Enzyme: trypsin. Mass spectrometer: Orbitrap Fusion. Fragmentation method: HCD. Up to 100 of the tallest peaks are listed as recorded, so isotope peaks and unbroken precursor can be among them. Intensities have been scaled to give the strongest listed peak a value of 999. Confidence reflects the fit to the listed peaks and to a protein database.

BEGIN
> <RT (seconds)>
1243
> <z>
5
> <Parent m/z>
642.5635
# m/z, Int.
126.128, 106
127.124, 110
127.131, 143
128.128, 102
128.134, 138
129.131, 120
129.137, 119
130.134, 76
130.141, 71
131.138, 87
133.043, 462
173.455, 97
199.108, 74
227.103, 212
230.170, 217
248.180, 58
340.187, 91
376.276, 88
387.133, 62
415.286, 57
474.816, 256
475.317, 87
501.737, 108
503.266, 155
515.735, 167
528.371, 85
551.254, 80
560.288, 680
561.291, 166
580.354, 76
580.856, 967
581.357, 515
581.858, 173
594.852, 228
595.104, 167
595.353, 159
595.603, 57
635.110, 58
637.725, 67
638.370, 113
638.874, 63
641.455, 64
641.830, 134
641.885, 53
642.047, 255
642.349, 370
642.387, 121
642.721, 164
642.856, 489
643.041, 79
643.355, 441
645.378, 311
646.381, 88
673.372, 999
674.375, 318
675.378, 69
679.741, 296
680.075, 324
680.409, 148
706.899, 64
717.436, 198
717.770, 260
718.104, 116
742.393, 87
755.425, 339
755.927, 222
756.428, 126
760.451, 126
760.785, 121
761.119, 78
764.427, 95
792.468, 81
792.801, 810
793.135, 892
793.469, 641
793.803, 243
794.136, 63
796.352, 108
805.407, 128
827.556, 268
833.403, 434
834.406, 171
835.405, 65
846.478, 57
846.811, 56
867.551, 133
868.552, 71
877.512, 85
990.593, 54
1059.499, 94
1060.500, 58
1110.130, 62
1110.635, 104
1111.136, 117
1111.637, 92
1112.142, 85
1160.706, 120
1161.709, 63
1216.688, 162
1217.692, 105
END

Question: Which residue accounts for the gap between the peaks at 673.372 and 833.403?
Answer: Gap 160.031: cysteine (C) with carbamidomethylation, residue mass 160.031.

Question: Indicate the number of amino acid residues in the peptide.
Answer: 21 residues long.

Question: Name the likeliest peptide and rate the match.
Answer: [TMT6plex]-ASN[Deamidated]GLC[Carbamidomethyl]PEILGK[TMT6plex]PHDPDSQK[TMT6plex]K[TMT6plex]
Reliability: 95%
Competing matches: nothing close

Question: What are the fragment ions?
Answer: reporter (126.128), reporter (127.124), reporter (127.131), reporter (128.128), reporter (128.134), reporter (129.131), reporter (129.137), reporter (130.134), reporter (130.141), reporter (131.138), imm. C(cam) (133.043), internal PE-CO (199.108), internal PE (227.103), cleaved tag (230.170), internal PEI (340.187), y1 (376.276), internal C[Carbamidomethyl]PE (387.133), internal GK[TMT6plex] (415.286), y4²⁺ (474.816), y4²⁺ iso1 (475.317), b3 (503.266), internal LGK[TMT6plex] (528.371), b4 (560.288), b4 iso1 (561.291), y6²⁺ (580.856), y6²⁺ iso1 (581.357), y6²⁺ iso2 (581.858), y7²⁺ (638.370), y7²⁺ iso1 (638.874), internal ILGK[TMT6plex] (641.455), a5 (645.378), a5 iso1 (646.381), b5 (673.372), b5 iso1 (674.375), b5 iso2 (675.378), y12³⁺ (679.741), y12³⁺ iso1 (680.075), y12³⁺ iso2 (680.409), y8²⁺ (706.899), y13³⁺ (717.436), y13³⁺ iso1 (717.770), y13³⁺ iso2 (718.104), y9²⁺ (755.425), y9²⁺ iso1 (755.927), y9²⁺ iso2 (756.428), y14³⁺ (760.451), y14³⁺ iso1 (760.785), y14³⁺ iso2 (761.119), y15³⁺ (792.801), y15³⁺ iso1 (793.135), y15³⁺ iso2 (793.469), y15³⁺ iso3 (793.803), a6 (805.407), b6 (833.403), b6 iso1 (834.406), b6 iso2 (835.405), internal PEILGK[TMT6plex] (867.551), internal PEILGK[TMT6plex] iso1 (868.552), b8 (1059.499), b8 iso1 (1060.500), y6 (1160.706), y6 iso1 (1161.709)

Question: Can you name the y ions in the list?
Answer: y1, y4, y6, y7, y8, y9, y12, y13, y14 and y15.

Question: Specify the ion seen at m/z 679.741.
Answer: At m/z 679.741 the ion is y12³⁺, which denotes the last 12 residues (LGKPHDPDSQKK), charge 3+.

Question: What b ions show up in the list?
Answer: b3, b4, b5, b6 and b8.